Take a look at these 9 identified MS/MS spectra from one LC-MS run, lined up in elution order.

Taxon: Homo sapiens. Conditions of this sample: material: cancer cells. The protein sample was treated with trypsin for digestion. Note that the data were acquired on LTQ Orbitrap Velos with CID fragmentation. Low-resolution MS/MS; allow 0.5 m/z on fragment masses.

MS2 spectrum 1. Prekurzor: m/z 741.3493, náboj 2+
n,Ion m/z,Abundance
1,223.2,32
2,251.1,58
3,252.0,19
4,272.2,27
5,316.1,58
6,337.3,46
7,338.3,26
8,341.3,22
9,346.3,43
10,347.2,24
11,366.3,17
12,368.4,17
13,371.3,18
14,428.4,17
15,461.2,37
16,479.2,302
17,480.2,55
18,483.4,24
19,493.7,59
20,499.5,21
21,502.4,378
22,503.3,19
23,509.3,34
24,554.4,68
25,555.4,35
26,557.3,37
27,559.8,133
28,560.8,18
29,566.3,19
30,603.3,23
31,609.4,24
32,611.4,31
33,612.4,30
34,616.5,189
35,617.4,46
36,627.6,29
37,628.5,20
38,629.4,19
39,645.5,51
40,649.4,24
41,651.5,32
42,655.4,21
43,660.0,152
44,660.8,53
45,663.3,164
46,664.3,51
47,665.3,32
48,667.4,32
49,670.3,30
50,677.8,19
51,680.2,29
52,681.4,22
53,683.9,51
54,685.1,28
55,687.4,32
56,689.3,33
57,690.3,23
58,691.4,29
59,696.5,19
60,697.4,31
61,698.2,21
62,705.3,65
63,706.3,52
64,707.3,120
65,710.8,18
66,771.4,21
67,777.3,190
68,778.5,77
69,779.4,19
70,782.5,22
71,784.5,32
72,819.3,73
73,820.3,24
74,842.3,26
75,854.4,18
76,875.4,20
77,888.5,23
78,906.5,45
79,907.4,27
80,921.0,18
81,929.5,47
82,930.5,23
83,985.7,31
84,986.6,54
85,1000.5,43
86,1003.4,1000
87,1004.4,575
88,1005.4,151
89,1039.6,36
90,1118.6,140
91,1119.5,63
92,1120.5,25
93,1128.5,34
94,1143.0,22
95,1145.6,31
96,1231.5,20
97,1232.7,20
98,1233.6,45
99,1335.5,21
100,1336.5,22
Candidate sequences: {"YSLDPENPTKSCK": 0.90}
Fragment assignments:
y9 1003.4
y9 13C 1004.4
y9(2+) 502.4
b4 479.2
y7 777.3
y11(2+) 616.5
y6 663.3
y12(2+) 660.0
y10 1118.6
y10(2+) 559.8
y7 13C 778.5
b7 819.3
b6 705.3
y10 13C 1119.5
b2 251.1
b4 13C 480.2
y6 13C 664.3
y3 337.3
y8 906.5
b4-H2O 461.2
b10-NH3 1128.5
a2 223.2
b10 1145.6
y8 13C 907.4
b7 13C 820.3
b12 13C 1336.5
b12 1335.5
y11 1231.5
y5 566.3

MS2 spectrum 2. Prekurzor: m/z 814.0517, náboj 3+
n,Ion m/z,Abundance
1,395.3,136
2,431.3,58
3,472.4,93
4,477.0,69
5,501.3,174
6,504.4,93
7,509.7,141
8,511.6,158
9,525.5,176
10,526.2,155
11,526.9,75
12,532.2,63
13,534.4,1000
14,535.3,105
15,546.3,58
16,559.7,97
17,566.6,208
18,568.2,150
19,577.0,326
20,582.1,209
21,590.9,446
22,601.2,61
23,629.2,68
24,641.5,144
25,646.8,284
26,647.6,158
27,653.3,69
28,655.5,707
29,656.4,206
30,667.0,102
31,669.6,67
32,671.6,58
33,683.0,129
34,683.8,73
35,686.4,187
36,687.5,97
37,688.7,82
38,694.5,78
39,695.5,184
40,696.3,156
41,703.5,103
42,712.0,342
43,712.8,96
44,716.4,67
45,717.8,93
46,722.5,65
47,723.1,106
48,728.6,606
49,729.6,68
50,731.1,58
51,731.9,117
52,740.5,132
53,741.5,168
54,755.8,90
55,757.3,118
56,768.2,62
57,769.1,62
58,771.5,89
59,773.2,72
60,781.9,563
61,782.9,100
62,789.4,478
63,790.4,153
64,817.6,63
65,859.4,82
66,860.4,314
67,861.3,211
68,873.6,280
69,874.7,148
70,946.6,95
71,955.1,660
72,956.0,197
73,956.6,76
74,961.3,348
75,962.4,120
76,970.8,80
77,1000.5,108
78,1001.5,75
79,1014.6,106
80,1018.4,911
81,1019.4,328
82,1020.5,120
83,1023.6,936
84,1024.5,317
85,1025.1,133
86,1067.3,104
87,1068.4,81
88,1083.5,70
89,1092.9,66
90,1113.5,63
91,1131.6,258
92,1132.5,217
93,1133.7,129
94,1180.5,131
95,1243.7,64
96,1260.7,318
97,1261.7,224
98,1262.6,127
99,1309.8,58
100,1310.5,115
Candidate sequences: {"TGVHHYSGNNIELGTACGKYYR": 0.90}
Fragment assignments:
b10(2+) 534.4
y18(2+) 1023.6
y9 1018.4
b12(2+) 655.5
y17(2+) 955.1
y19(3+) 728.6
b15-H2O(2+) 781.9
y6 789.4
b11(2+) 590.9
y8 961.3
b13(2+) 712.0
y9 13C 1019.4
y11 1260.7
y7 860.4
y16(2+) 873.6
y10 1131.6
y11 13C 1261.7
y10 13C 1132.5
y7 13C 861.3
y5 686.4
b6 695.5
y3 501.3
y6 13C 790.4
b4 395.3
b14(2+) 740.5
b11 1180.5
y8 13C 962.4
y9-H2O 1000.5
b10 1067.3
b10 13C 1068.4
b19(2+) 970.8
y4 629.2
b5 532.2

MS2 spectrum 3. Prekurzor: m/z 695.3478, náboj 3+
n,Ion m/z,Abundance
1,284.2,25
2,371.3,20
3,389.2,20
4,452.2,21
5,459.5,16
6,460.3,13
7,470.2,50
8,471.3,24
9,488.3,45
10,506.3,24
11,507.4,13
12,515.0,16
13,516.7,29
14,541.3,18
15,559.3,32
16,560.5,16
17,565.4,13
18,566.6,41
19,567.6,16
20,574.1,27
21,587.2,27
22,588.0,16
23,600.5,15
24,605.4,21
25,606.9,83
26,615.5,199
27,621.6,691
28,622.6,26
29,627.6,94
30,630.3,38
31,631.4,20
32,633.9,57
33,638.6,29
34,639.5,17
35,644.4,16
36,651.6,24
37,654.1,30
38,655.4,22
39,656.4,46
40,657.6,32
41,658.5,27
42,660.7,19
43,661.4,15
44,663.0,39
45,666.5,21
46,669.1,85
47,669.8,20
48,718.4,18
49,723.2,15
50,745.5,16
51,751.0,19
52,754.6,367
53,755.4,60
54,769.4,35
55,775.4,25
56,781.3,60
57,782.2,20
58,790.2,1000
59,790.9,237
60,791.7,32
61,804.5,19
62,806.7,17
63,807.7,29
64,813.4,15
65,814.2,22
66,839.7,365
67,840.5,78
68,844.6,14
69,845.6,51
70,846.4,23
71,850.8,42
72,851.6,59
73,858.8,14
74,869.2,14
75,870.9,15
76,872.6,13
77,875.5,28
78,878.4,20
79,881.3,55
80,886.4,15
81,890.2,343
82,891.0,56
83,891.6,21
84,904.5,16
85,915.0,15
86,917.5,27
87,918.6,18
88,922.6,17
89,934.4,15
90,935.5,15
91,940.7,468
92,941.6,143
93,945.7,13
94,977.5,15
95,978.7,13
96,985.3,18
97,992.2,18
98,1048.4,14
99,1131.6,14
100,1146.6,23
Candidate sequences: {"TCTTVAFTQVNSEDKGALAK": 0.90}
Fragment assignments:
y15(2+) 790.2
y12-H2O(2+) or y18-H2O(3+) 621.6
y18(2+) 940.7
y14(2+) 754.6
y16(2+) 839.7
y17(2+) 890.2
b12(2+) or y18(3+) 627.6
y12(2+) 630.3
b6-H2O 559.3
b5 506.3
b6-H2O 13C 560.5

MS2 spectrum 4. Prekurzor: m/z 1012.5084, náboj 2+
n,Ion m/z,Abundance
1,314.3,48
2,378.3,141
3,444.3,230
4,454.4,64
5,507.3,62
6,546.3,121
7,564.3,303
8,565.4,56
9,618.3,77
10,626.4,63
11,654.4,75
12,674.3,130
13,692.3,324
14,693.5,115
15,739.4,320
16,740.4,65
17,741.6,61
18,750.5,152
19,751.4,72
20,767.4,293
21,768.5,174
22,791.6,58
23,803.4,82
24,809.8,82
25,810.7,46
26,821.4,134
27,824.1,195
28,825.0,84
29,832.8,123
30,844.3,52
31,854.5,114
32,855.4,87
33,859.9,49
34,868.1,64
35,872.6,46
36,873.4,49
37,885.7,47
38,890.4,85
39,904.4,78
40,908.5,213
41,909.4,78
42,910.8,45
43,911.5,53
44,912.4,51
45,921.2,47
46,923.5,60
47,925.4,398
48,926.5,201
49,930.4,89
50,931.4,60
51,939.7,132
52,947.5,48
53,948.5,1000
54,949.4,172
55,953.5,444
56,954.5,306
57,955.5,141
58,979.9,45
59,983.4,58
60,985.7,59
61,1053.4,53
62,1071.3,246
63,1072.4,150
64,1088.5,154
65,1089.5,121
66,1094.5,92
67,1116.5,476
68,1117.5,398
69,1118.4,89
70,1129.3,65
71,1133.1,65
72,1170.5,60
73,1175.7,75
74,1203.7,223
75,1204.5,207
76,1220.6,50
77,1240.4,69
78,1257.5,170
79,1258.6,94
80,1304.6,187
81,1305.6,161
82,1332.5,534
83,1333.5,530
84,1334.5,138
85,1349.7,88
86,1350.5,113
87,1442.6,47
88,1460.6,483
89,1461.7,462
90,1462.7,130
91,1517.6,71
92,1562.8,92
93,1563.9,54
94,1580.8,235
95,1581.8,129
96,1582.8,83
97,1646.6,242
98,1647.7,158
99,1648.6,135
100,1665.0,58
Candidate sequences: {"[+42.0106]-ACARPLISVYSEKGESSGK": 0.90}
Fragment assignments:
b12 1332.5
b12 13C 1333.5
b13 1460.6
b10 1116.5
b13 13C 1461.7
b9 953.5
b10 13C 1117.5
y7 692.3
a7 739.4
b9 13C 954.5
y6 564.3
b7 767.4
y10 1071.3
b15 1646.6
y15 1580.8
b4 444.3
b11 1203.7
y9 908.5
b11 13C 1204.5
b15(2+) 824.1
a12 1304.6
b7 13C 768.5
y12 1257.5
b15 13C 1647.7
y10 13C 1072.4
y4 378.3
y8 821.4
b18(2+) 939.7
y7-H2O 674.3
y15 13C 1581.8
y6-H2O 546.3
y7 13C 693.5
b8 854.5
y12 13C 1258.6
y15-H2O 1562.8
y9-H2O 890.4
y8-H2O 803.4
y17(2+) 904.4
y9 13C 909.4
b6 654.4
a11 1175.7
b14 1517.6
y12-NH3 1240.4
a6 626.4
y5 507.3
y11 1170.5
y6 13C 565.4
y10-H2O 1053.4
b13-H2O 1442.6

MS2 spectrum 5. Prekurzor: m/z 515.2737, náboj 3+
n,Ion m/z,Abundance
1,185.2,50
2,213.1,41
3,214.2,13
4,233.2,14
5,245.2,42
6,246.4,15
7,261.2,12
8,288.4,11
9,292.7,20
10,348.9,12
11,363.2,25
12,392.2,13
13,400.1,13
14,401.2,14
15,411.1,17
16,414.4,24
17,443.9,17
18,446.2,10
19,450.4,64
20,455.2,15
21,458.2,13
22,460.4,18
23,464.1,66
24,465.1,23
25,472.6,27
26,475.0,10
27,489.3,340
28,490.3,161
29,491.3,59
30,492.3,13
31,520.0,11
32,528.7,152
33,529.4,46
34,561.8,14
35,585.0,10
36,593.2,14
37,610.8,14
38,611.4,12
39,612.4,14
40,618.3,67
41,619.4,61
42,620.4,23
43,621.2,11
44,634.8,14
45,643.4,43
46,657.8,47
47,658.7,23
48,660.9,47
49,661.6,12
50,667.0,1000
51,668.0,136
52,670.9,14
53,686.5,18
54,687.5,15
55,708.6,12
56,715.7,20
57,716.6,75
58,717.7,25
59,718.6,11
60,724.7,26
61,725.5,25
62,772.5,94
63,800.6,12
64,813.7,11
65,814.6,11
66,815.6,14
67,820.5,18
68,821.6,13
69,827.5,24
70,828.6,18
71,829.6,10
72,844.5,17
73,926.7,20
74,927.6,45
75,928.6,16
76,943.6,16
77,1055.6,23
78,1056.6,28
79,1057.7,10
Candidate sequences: {"IVLRLECVEPNCR": 0.90}
Fragment assignments:
y4 489.3
b9(2+) 528.7
y5 618.3
b8(2+) 464.1
a2 185.2
y4(2+) 245.2
b2 213.1
b6 724.7
b7(2+) 414.4
b7 827.5
b9 1055.6

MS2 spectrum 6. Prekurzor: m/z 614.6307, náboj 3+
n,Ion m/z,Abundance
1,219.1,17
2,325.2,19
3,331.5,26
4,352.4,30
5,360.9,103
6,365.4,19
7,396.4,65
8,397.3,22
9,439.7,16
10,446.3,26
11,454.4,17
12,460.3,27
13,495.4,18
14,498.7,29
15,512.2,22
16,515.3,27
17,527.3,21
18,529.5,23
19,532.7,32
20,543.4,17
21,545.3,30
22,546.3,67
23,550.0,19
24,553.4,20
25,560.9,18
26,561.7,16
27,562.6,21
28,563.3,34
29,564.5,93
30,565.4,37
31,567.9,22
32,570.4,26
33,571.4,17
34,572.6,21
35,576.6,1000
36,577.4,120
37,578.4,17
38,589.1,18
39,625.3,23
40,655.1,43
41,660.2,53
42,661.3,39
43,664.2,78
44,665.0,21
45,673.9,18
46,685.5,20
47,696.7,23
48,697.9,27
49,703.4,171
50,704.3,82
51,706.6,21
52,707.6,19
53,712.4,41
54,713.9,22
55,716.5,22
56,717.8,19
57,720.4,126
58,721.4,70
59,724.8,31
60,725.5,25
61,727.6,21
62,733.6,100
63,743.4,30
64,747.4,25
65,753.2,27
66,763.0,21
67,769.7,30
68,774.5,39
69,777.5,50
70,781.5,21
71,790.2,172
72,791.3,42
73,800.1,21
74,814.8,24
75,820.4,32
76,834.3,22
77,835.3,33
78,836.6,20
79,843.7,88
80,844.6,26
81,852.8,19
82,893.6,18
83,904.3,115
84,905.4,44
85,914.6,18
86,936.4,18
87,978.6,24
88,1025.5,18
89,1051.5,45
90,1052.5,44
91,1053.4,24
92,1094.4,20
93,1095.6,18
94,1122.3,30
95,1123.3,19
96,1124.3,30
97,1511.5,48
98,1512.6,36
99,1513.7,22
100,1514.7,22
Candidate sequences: {"DMIREVCGFAPYERR": 0.90}
Fragment assignments:
y14(3+) 576.6
y13-NH3(2+) 790.2
y5-NH3 703.4
y5 720.4
b8 904.3
y5(2+) or y9-H2O(3+) 360.9
y12-NH3(2+) 733.6
y5-NH3 13C 704.3
y5 13C 721.4
b13 1511.5
b9 1051.5
b8 13C 905.4
b13 13C 1512.6
b10 1122.3
y3 460.3
b14(2+) 834.3
b10 13C 1123.3

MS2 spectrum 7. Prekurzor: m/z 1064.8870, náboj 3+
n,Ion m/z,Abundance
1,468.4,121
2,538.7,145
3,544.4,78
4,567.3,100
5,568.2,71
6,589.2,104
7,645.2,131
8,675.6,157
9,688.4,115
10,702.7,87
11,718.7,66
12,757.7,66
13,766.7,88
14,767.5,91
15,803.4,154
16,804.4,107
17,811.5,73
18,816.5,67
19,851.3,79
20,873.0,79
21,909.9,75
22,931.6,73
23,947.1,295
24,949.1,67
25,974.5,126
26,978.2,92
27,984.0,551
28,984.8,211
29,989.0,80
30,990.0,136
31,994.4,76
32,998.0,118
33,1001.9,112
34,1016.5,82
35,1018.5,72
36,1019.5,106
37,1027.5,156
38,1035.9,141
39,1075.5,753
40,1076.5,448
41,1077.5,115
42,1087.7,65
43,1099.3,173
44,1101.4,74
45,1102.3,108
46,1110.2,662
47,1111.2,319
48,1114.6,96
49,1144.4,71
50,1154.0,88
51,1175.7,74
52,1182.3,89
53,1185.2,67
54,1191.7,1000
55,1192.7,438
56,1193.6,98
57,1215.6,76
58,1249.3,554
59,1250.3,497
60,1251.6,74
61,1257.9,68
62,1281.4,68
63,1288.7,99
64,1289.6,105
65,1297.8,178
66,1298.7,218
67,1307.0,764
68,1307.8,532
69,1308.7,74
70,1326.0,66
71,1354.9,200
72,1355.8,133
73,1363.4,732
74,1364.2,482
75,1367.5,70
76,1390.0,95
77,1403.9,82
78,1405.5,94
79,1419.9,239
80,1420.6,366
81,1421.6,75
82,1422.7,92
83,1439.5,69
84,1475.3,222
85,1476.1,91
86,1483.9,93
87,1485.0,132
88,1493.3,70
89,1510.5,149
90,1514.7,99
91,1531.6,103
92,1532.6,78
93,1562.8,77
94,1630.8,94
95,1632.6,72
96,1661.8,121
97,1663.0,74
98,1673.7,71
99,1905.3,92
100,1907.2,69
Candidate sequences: {"IIQLLDDYPKCFIVGADNVGSKQMQQIR": 0.90}
Fragment assignments:
y21(2+) 1191.7
y23(2+) 1307.0
y9 1075.5
y24(2+) 1363.4
y20(2+) 1110.2
y22(2+) 1249.3
y9 13C 1076.5
y25(3+) 947.1
y25(2+) 1419.9
y23-H2O(2+) 1297.8
y27(3+) 1027.5
y6 803.4
y11(2+) 645.2
b8 974.5
b4 468.4
b14 1661.8
y14 1531.6
y14-NH3 1514.7
y11 1288.7
y15 1630.8
y26(2+) 1483.9
y14(2+) 766.7
y12 1403.9
y14 13C 1532.6
y4 544.4
b13 1562.8
b14 13C 1663.0
y7 931.6
b7 811.5
y8 1018.5

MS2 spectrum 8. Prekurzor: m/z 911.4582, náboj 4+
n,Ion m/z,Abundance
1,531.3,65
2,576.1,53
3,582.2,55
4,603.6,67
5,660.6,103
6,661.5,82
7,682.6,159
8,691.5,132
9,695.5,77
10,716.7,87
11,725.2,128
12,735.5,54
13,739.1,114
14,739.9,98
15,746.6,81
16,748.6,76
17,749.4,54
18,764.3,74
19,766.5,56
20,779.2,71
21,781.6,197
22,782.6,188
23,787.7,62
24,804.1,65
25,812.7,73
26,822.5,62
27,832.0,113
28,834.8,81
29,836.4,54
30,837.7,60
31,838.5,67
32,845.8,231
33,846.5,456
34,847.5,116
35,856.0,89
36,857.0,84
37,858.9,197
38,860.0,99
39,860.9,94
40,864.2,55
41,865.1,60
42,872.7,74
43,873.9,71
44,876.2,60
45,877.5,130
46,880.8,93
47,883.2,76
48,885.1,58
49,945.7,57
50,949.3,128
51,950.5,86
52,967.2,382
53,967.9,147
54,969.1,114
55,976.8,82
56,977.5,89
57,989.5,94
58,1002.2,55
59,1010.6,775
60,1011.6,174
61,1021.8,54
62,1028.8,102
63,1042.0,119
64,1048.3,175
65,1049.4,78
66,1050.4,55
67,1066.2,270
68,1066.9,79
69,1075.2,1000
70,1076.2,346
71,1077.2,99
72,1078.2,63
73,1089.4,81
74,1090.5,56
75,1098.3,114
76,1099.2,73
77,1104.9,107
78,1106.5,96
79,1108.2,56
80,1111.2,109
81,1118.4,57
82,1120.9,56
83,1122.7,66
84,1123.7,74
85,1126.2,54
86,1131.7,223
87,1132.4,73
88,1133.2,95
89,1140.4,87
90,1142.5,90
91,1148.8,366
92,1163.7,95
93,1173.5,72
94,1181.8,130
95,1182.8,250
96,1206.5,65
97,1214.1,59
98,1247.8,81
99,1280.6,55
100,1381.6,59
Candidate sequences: {"SLITSDKGFVTMTLESLEEIQDVSCAWKELNR": 0.90}
Fragment assignments:
y18(2+) 1075.2
y17(2+) 1010.6
y16(2+) 967.2
y19(2+) 1131.7
b13(2+) 691.5
y20(2+) 1181.8
b9 949.3
b20(2+) 1098.3
y9 1106.5
b16(2+) 856.0
b9 13C 950.5
b18(2+) 976.8
y21(2+) 1247.8
b11-NH3 1132.4
y4 531.3
b13 1381.6
b12 1280.6

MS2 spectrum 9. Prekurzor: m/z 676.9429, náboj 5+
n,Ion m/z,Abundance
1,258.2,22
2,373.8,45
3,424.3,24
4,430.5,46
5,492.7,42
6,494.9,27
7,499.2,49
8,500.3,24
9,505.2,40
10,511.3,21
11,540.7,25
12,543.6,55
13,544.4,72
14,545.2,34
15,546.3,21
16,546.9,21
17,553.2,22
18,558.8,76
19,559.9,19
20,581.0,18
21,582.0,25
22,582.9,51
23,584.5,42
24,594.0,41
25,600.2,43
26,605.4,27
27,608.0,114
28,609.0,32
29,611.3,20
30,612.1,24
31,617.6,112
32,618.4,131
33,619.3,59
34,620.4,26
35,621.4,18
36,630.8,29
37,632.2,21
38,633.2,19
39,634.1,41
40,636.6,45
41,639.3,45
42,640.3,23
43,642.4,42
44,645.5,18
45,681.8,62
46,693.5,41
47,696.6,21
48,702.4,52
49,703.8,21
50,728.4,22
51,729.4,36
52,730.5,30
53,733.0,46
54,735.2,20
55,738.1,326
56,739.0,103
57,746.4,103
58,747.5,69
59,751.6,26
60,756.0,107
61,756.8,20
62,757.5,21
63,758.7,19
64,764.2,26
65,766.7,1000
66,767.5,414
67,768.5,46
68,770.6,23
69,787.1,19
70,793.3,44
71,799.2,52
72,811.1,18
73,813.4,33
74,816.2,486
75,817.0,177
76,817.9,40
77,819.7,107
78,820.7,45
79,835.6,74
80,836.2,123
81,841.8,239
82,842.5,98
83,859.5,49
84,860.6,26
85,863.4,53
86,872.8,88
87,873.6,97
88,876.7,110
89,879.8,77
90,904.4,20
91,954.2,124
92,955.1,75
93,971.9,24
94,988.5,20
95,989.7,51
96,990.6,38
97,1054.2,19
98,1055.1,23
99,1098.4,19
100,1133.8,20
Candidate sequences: {"FQSAAIGALQEASEAYLVGLFEDTNLCAIHAK": 0.90}
Fragment assignments:
y14(2+) 766.7
y15(2+) 816.2
y13(2+) or b15(2+) 738.1
y23(3+) 841.8
b6 618.4
y17(2+) or b19(2+) 954.2
y11(2+) 608.0
b16(2+) 819.7
y21(3+) 756.0
b8 746.4
b9-NH3 842.5
y16(2+) 872.8
b6 13C 619.3
b9 859.5
y6 642.4
b5 505.2
b9 13C 860.6